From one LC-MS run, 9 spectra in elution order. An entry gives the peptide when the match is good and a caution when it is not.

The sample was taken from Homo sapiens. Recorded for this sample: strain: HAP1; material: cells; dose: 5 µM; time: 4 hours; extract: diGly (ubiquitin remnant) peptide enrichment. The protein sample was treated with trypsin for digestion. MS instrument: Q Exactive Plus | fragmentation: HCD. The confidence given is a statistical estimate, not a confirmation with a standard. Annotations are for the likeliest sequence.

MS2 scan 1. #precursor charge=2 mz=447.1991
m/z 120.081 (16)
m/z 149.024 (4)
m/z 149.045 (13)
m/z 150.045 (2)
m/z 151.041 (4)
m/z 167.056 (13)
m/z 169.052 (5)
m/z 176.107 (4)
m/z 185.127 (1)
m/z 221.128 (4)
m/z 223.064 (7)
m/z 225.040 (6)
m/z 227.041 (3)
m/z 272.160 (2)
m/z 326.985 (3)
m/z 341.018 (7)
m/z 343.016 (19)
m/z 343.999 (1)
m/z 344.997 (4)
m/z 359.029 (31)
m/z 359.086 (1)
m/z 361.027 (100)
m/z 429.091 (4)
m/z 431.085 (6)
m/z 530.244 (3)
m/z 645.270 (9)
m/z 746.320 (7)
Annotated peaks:
| m/z | ion |
|---|---|
| 185.127 | y1 |
| 272.160 | y2 |
| 530.244 | y4 |
| 645.270 | y5 |
| 746.320 | y6 |
| 221.128 | a2 |
| 120.081 | imm F |
Candidates:
  FTDEESR(+10.01): 0.95
PTMs: a heavy SILAC label on R7
Bonds covered: 5 of 6
Organism: Homo sapiens

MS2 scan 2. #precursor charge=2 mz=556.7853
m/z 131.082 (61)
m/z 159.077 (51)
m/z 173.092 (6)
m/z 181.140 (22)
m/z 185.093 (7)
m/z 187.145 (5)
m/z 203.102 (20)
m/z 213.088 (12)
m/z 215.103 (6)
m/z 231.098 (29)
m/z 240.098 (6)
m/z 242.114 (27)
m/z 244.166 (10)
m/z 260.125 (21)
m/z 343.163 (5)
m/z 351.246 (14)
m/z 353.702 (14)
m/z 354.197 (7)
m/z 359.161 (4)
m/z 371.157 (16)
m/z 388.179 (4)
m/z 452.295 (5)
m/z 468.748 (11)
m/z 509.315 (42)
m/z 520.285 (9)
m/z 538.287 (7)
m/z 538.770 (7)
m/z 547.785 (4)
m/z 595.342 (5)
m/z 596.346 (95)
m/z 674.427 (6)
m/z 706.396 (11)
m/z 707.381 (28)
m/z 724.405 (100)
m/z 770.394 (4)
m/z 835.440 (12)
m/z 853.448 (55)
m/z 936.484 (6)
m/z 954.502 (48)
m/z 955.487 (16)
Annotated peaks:
| m/z | ion |
|---|---|
| 181.140 | y1 |
| 351.246 | y3 |
| 452.295 | y4 |
| 509.315 | y5 |
| 596.346 | y6 |
| 724.405 | y7 |
| 853.448 | y8 |
| 954.502 | y9 |
| 159.077 | b2 |
| 260.125 | b3 |
| 706.396 | y7-H2O |
| 707.381 | y7-NH3 |
| 353.702 | y7-H2O²⁺ |
| 354.197 | y7-NH3²⁺ |
| 835.440 | y8-H2O |
| 936.484 | y9-H2O |
| 468.748 | y9-H2O²⁺ |
| 242.114 | b3-H2O |
| 371.157 | b4-H2O |
| 131.082 | a2 |
| 547.785 | prec-H2O²⁺ |
| 173.092 | int(AT) |
| 203.102 | int(TE-CO) |
| 213.088 | int(TE-H2O) |
| 231.098 | int(TE) |
Candidates:
  SATEQSGTGIR(+6.02): 0.99
PTMs: a heavy SILAC label on R11
Bonds covered: 8 of 10
Organism: Homo sapiens

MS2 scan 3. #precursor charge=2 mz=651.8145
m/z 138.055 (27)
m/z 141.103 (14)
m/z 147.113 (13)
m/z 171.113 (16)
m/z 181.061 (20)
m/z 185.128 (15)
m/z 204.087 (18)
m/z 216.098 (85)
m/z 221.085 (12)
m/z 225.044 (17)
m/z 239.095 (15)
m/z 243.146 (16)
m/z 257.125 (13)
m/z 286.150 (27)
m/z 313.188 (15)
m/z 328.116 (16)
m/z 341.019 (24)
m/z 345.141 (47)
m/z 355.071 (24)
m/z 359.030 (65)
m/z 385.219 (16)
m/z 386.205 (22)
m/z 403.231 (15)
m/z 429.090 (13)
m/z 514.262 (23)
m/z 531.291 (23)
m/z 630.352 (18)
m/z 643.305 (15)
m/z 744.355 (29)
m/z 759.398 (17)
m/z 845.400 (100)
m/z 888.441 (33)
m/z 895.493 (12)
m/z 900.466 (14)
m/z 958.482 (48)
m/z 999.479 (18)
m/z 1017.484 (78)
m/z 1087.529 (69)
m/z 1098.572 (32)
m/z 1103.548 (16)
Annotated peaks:
| m/z | ion |
|---|---|
| 185.128 | y1 |
| 313.188 | y2 |
| 643.305 | y5 |
| 744.355 | y6 |
| 845.400 | y7 |
| 958.482 | y8 |
| 1087.529 | y9 |
| 216.098 | b2 |
| 345.141 | b3 |
| 328.116 | b3-NH3 |
Candidates:
  SQEITTNSEQR(+10.01): 0.99
PTMs: a heavy SILAC label on R11
Bonds covered: 7 of 10
Organism: Homo sapiens

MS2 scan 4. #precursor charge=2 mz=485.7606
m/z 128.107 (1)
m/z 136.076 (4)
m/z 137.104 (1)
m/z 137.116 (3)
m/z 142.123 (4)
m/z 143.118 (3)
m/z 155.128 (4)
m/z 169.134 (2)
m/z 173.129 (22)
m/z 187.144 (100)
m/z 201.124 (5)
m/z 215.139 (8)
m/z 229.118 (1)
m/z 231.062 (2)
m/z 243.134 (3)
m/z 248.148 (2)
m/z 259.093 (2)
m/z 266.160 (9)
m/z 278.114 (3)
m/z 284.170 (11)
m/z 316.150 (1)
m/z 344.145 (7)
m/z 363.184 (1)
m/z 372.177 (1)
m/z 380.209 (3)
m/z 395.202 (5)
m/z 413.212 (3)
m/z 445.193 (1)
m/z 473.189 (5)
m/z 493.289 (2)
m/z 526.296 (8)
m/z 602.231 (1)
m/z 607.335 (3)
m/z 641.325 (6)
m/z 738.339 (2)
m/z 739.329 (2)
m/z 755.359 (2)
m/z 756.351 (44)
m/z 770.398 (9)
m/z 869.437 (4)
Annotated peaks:
| m/z | ion |
|---|---|
| 380.209 | y3 |
| 493.289 | y4 |
| 607.335 | y5 |
| 770.398 | y6 |
| 201.124 | b2 |
| 363.184 | y3-NH3 |
| 173.129 | a2 |
| 136.076 | imm Y |
Candidates:
  TVYNLNDK(+4.03): 0.90
PTMs: a SILAC label on K8
Bonds covered: 4 of 7
Organism: Homo sapiens

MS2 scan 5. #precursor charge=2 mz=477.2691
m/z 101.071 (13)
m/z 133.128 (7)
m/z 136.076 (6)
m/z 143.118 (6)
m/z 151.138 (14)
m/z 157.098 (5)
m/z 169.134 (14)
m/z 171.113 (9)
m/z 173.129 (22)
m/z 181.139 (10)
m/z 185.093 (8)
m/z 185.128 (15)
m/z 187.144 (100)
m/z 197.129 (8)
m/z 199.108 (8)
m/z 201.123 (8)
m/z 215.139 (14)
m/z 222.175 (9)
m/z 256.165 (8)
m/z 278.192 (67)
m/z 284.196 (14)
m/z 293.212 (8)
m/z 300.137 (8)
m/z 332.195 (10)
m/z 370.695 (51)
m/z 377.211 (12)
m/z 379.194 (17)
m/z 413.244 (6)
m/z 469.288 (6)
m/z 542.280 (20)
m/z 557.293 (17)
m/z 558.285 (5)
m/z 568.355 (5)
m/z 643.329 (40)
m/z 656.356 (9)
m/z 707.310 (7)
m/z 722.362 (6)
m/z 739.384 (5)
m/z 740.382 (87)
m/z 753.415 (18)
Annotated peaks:
| m/z | ion |
|---|---|
| 185.128 | y1 |
| 557.293 | y5 |
| 656.356 | y6 |
| 753.415 | y7 |
| 377.211 | y7²⁺ |
| 201.123 | b2 |
| 173.129 | a2 |
Candidates:
  TVPVEVGSR(+10.01): 0.75
  anything else: 0.25

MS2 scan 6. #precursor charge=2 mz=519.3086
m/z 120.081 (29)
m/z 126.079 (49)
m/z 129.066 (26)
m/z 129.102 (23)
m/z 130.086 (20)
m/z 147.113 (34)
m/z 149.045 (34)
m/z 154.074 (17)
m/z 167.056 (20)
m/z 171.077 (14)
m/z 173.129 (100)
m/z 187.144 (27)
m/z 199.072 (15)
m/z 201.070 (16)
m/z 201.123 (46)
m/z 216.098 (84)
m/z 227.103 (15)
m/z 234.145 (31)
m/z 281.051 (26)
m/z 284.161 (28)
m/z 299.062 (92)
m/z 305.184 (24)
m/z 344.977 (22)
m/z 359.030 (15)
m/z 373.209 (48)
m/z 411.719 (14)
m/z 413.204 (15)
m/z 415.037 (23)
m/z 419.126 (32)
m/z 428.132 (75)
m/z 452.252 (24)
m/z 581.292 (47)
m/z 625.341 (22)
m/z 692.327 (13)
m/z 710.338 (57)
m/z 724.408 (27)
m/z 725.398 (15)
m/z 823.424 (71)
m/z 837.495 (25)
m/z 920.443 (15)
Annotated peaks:
| m/z | ion |
|---|---|
| 625.341 | y5 |
| 724.408 | y6 |
| 837.495 | y7 |
| 201.123 | b2 |
| 173.129 | a2 |
Candidates:
  SLIVDQVQK(+8.01): 0.50
  anything else: 0.50

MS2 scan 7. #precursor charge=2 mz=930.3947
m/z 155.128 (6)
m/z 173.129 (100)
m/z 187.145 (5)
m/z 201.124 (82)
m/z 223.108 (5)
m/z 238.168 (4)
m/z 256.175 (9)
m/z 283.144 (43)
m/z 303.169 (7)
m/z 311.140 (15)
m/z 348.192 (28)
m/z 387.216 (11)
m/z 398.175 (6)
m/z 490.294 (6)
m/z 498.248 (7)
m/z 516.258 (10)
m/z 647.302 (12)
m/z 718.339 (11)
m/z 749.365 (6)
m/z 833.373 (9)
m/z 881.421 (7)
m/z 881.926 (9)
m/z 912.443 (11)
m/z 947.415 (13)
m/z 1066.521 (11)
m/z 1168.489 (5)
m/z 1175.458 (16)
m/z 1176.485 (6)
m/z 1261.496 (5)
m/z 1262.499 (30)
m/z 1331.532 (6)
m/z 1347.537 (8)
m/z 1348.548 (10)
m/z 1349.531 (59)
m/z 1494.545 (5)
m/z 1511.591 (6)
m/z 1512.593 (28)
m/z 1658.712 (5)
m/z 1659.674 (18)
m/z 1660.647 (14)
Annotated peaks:
| m/z | ion |
|---|---|
| 155.128 | y1 |
| 256.175 | y2 |
| 387.216 | y3 |
| 516.258 | y4 |
| 647.302 | y5 |
| 718.339 | y6 |
| 833.373 | y7 |
| 947.415 | y8 |
| 1175.458 | y9 |
| 1262.499 | y10 |
| 1349.531 | y11 |
| 1512.593 | y12 |
| 1659.674 | y13 |
| 201.124 | b2 |
| 348.192 | b3 |
| 238.168 | y2-H2O |
| 498.248 | y4-H2O |
| 1331.532 | y11-H2O |
| 173.129 | a2 |
| 283.144 | int(FY-CO) |
| 311.140 | int(FY) |
| 398.175 | int(FYS) |
Candidates:
  TVFYSSC[+125.0477]NDAMEMTK[+8.0142]: 0.90
Organism: Homo sapiens

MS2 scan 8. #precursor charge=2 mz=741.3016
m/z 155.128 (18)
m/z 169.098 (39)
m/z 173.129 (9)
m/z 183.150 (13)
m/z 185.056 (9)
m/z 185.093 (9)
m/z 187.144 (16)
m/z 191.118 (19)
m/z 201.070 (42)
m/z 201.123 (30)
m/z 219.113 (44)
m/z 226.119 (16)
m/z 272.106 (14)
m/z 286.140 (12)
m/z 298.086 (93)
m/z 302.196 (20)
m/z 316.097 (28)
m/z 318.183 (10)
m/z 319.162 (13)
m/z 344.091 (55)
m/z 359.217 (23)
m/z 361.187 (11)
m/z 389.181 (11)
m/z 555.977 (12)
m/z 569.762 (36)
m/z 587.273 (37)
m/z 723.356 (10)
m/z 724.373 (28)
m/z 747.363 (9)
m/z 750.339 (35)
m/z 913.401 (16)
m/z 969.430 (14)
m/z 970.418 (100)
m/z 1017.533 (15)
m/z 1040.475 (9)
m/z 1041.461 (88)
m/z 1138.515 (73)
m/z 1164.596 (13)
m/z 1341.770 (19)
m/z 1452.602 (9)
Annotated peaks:
| m/z | ion |
|---|---|
| 155.128 | y1 |
| 302.196 | y2 |
| 359.217 | y3 |
| 587.273 | y4 |
| 750.339 | y5 |
| 913.401 | y6 |
| 970.418 | y7 |
| 1041.461 | y8 |
| 1138.515 | y9 |
| 569.762 | y9²⁺ |
| 344.091 | b2 |
| 201.070 | a1 |
| 316.097 | a2 |
| 169.098 | int(PA) |
| 226.119 | int(PAG) |
| 389.181 | int(PAGY) |
Candidates:
  C[+125.0477]DPAGYYC[+125.0477]GFK[+8.0142]: 0.90
Organism: Homo sapiens

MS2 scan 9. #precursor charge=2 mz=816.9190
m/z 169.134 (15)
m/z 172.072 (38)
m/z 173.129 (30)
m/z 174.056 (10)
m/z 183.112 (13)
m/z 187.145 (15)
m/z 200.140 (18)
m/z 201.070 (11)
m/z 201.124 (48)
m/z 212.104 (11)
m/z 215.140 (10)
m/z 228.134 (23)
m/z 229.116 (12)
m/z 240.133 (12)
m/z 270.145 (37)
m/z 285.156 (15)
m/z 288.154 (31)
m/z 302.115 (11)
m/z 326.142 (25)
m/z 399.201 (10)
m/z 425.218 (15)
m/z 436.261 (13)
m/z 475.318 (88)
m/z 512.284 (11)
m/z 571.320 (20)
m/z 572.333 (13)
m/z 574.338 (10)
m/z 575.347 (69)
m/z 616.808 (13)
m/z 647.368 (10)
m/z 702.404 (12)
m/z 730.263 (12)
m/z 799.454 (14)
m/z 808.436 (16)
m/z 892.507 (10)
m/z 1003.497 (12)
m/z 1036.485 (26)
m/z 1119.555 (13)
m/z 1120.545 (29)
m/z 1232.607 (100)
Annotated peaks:
| m/z | ion |
|---|---|
| 436.261 | y4 |
| 808.436 | y8 |
| 1036.485 | y9 |
| 1232.607 | y11 |
| 616.808 | y11²⁺ |
| 201.124 | b2 |
| 288.154 | b3 |
| 183.112 | b2-H2O |
| 270.145 | b3-H2O |
| 173.129 | a2 |
Candidates:
  SLSLPVC[+125.0477]SVADSAPR[+6.0201]: 0.80
  anything else: 0.20